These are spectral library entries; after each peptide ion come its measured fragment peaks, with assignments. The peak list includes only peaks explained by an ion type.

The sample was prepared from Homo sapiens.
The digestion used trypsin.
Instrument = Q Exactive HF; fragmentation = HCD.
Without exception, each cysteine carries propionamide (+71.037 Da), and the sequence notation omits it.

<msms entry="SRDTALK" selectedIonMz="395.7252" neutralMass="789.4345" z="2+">
<data>
  <peak mz="60.045" rel="2" label="a1"/>
  <peak mz="74.061" rel="5" label="imm T"/>
  <peak mz="84.081" rel="66" label="imm K-NH3"/>
  <peak mz="86.097" rel="100" label="imm L/I"/>
  <peak mz="101.108" rel="3" label="imm K"/>
  <peak mz="129.102" rel="62" label="y1-H2O"/>
  <peak mz="130.086" rel="54" label="y1-NH3"/>
  <peak mz="147.113" rel="76" label="y1"/>
  <peak mz="227.114" rel="4" label="b2-NH3"/>
  <peak mz="242.186" rel="2" label="y2-H2O"/>
  <peak mz="244.140" rel="3" label="b2"/>
  <peak mz="257.124" rel="2" label="b5-H2O++"/>
  <peak mz="260.198" rel="9" label="y2"/>
  <peak mz="359.168" rel="7" label="b3"/>
  <peak mz="387.213" rel="4" label="p-NH3++"/>
  <peak mz="432.282" rel="6" label="y4"/>
  <peak mz="460.215" rel="9" label="b4"/>
  <peak mz="503.259" rel="14" label="a5"/>
  <peak mz="513.243" rel="2" label="b5-H2O"/>
  <peak mz="531.252" rel="77" label="b5"/>
  <peak mz="616.341" rel="46" label="a6"/>
  <peak mz="644.337" rel="42" label="b6"/>
</data>
</msms>
Certainty: 0.85
Competing matches: SRDTAIK (confidence 0.10)

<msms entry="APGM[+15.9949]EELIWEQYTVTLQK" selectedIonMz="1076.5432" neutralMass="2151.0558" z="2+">
<data>
  <peak mz="169.098" rel="10" label="b2"/>
  <peak mz="215.139" rel="8" label="int TL"/>
  <peak mz="226.118" rel="11" label="b3"/>
  <peak mz="257.161" rel="10" label="y2-H2O"/>
  <peak mz="258.145" rel="19" label="y2-NH3"/>
  <peak mz="275.171" rel="14" label="y2"/>
  <peak mz="302.116" rel="12" label="int PGM[+15.9949]"/>
  <peak mz="373.155" rel="15" label="b4"/>
  <peak mz="388.256" rel="15" label="y3"/>
  <peak mz="431.160" rel="16" label="int PGM[+15.9949]E"/>
  <peak mz="489.304" rel="50" label="y4"/>
  <peak mz="502.196" rel="10" label="b5"/>
  <peak mz="560.204" rel="18" label="int PGM[+15.9949]EE"/>
  <peak mz="567.241" rel="8" label="b6-CH4SO"/>
  <peak mz="588.375" rel="14" label="y5"/>
  <peak mz="631.238" rel="15" label="b6"/>
  <peak mz="673.283" rel="23" label="int PGM[+15.9949]EEL"/>
  <peak mz="689.422" rel="21" label="y6"/>
  <peak mz="716.329" rel="12" label="a7"/>
  <peak mz="744.327" rel="29" label="b7"/>
  <peak mz="793.409" rel="16" label="b8-CH4SO"/>
  <peak mz="829.413" rel="12" label="a8"/>
  <peak mz="852.487" rel="17" label="y7"/>
  <peak mz="857.410" rel="38" label="b8"/>
  <peak mz="963.511" rel="12" label="y8-NH3"/>
  <peak mz="980.536" rel="22" label="y8"/>
  <peak mz="1043.493" rel="14" label="b9"/>
  <peak mz="1068.037" rel="9" label="p-NH3++"/>
  <peak mz="1109.588" rel="37" label="y9"/>
  <peak mz="1172.532" rel="10" label="b10"/>
  <peak mz="1277.645" rel="7" label="y10-H2O"/>
  <peak mz="1278.644" rel="11" label="y10-NH3"/>
  <peak mz="1295.666" rel="100" label="y10"/>
  <peak mz="1300.603" rel="13" label="b11"/>
  <peak mz="1408.749" rel="45" label="y11"/>
  <peak mz="1463.649" rel="7" label="b12"/>
  <peak mz="1521.846" rel="20" label="y12"/>
  <peak mz="1650.879" rel="14" label="y13"/>
  <peak mz="1779.932" rel="8" label="y14"/>
</data>
</msms>
Certainty: 0.99

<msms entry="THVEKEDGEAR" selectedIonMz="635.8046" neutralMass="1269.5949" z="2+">
<data>
  <peak mz="110.072" rel="6" label="imm H"/>
  <peak mz="175.119" rel="9" label="y1"/>
  <peak mz="209.140" rel="2" label="int HV-CO"/>
  <peak mz="211.119" rel="7" label="a2"/>
  <peak mz="221.104" rel="3" label="b2-H2O"/>
  <peak mz="237.135" rel="5" label="int HV"/>
  <peak mz="239.114" rel="100" label="b2"/>
  <peak mz="246.156" rel="21" label="y2"/>
  <peak mz="320.172" rel="4" label="b3-H2O"/>
  <peak mz="338.183" rel="41" label="b3"/>
  <peak mz="432.220" rel="22" label="y4"/>
  <peak mz="467.227" rel="11" label="b4"/>
  <peak mz="516.753" rel="5" label="y9++"/>
  <peak mz="547.247" rel="9" label="y5"/>
  <peak mz="585.281" rel="29" label="y10++"/>
  <peak mz="595.314" rel="3" label="b5"/>
  <peak mz="626.800" rel="14" label="p-H2O++"/>
  <peak mz="676.289" rel="19" label="y6"/>
  <peak mz="706.353" rel="2" label="b6-H2O"/>
  <peak mz="724.359" rel="2" label="b6"/>
  <peak mz="787.350" rel="2" label="y7-NH3"/>
  <peak mz="804.385" rel="25" label="y7"/>
  <peak mz="915.411" rel="8" label="y8-H2O"/>
  <peak mz="933.427" rel="62" label="y8"/>
  <peak mz="1025.451" rel="6" label="b9"/>
  <peak mz="1032.496" rel="95" label="y9"/>
</data>
</msms>
Certainty: 0.99

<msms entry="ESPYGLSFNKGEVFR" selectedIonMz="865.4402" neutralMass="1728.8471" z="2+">
<data>
  <peak mz="120.081" rel="14" label="imm F"/>
  <peak mz="136.076" rel="16" label="imm Y"/>
  <peak mz="175.119" rel="29" label="y1"/>
  <peak mz="233.128" rel="18" label="int PY-CO"/>
  <peak mz="261.124" rel="8" label="int PY"/>
  <peak mz="296.124" rel="11" label="b3-H2O"/>
  <peak mz="318.146" rel="16" label="int PYG"/>
  <peak mz="421.258" rel="8" label="y3"/>
  <peak mz="516.211" rel="9" label="b5-H2O"/>
  <peak mz="607.323" rel="21" label="y5"/>
  <peak mz="627.340" rel="18" label="y11++"/>
  <peak mz="708.870" rel="10" label="y12++"/>
  <peak mz="735.424" rel="12" label="y6"/>
  <peak mz="748.885" rel="8" label="y13-NH3++"/>
  <peak mz="757.393" rel="100" label="y13++"/>
  <peak mz="800.912" rel="17" label="y14++"/>
  <peak mz="801.415" rel="27" label="y14++ M+1"/>
  <peak mz="849.461" rel="21" label="y7"/>
  <peak mz="856.427" rel="31" label="p-H2O++"/>
  <peak mz="856.930" rel="38" label="p-NH3++"/>
  <peak mz="996.526" rel="26" label="y8"/>
  <peak mz="1066.534" rel="7" label="y9-NH3"/>
  <peak mz="1083.559" rel="70" label="y9"/>
  <peak mz="1196.646" rel="14" label="y10"/>
  <peak mz="1253.667" rel="38" label="y11"/>
  <peak mz="1390.667" rel="7" label="b13-H2O"/>
  <peak mz="1416.726" rel="14" label="y12"/>
</data>
</msms>
Certainty: 0.90

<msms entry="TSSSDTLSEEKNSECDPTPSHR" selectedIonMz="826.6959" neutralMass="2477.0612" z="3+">
<data>
  <peak mz="171.076" rel="9" label="b2-H2O"/>
  <peak mz="175.119" rel="12" label="y1"/>
  <peak mz="189.087" rel="18" label="b2"/>
  <peak mz="199.107" rel="6" label="int PT"/>
  <peak mz="258.109" rel="12" label="b3-H2O"/>
  <peak mz="347.685" rel="10" label="y6++"/>
  <peak mz="460.167" rel="5" label="b5-H2O"/>
  <peak mz="478.178" rel="6" label="b5"/>
  <peak mz="496.263" rel="38" label="y4"/>
  <peak mz="579.223" rel="4" label="b6"/>
  <peak mz="597.307" rel="4" label="y5"/>
  <peak mz="674.301" rel="6" label="b7-H2O"/>
  <peak mz="694.363" rel="100" label="y6"/>
  <peak mz="721.326" rel="7" label="y12++"/>
  <peak mz="779.346" rel="5" label="b8"/>
  <peak mz="785.848" rel="8" label="y13++"/>
  <peak mz="809.387" rel="19" label="y7"/>
  <peak mz="821.019" rel="5" label="p-NH3+++"/>
  <peak mz="850.375" rel="6" label="y14++"/>
  <peak mz="884.881" rel="4" label="y15-H2O++"/>
  <peak mz="885.379" rel="6" label="y15-NH3++"/>
  <peak mz="893.887" rel="35" label="y15++"/>
  <peak mz="950.428" rel="15" label="y16++"/>
  <peak mz="983.436" rel="18" label="y8"/>
  <peak mz="1000.953" rel="16" label="y17++"/>
  <peak mz="1058.463" rel="13" label="y18++"/>
  <peak mz="1101.983" rel="13" label="y19++"/>
  <peak mz="1102.482" rel="19" label="y19++ M+1"/>
  <peak mz="1112.480" rel="5" label="y9"/>
  <peak mz="1136.499" rel="5" label="y20-H2O++"/>
  <peak mz="1136.988" rel="9" label="y20-NH3++"/>
  <peak mz="1145.505" rel="26" label="y20++"/>
  <peak mz="1189.016" rel="4" label="y21++"/>
  <peak mz="1189.517" rel="7" label="y21++ M+1"/>
  <peak mz="1199.519" rel="8" label="y10"/>
  <peak mz="1313.559" rel="12" label="y11"/>
  <peak mz="1784.713" rel="5" label="b16"/>
</data>
</msms>
Certainty: 0.99